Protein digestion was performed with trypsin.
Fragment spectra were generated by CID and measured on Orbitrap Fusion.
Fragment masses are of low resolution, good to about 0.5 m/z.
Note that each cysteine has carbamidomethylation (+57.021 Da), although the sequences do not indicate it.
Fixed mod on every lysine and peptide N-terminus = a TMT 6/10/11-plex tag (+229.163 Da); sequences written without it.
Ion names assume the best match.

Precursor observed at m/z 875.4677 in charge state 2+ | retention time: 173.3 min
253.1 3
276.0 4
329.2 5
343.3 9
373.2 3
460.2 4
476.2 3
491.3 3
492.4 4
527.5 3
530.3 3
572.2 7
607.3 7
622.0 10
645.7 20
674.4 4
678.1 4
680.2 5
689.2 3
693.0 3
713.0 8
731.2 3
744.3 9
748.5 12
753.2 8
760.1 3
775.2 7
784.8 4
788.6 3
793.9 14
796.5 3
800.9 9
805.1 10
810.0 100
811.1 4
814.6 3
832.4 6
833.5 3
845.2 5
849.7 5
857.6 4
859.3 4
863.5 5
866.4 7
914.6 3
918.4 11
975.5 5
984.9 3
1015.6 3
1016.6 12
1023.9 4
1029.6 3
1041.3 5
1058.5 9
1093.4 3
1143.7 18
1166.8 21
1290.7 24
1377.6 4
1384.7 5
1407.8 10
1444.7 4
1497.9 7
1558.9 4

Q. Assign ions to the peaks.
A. y3 (373.2); y4 (460.2); y5 (607.3); y8 (832.4); y13 (1407.8); b1 (343.3); b4 (674.4); b6 (918.4); b7 (975.5); b9 (1143.7); b10 (1290.7); b11 (1377.6); y10-H2O (1058.5); y8+i (833.5)

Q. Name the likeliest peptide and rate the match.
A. {"LPSFDEGPAFSQLL": "confident"}

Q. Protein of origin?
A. EF-hand domain-containing protein (PAPYR_11849, A0ABQ8U2Y1), residues 347 to 360.

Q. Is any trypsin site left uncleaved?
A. Count: 0.

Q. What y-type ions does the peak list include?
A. y3, y4, y5, y8 and y13.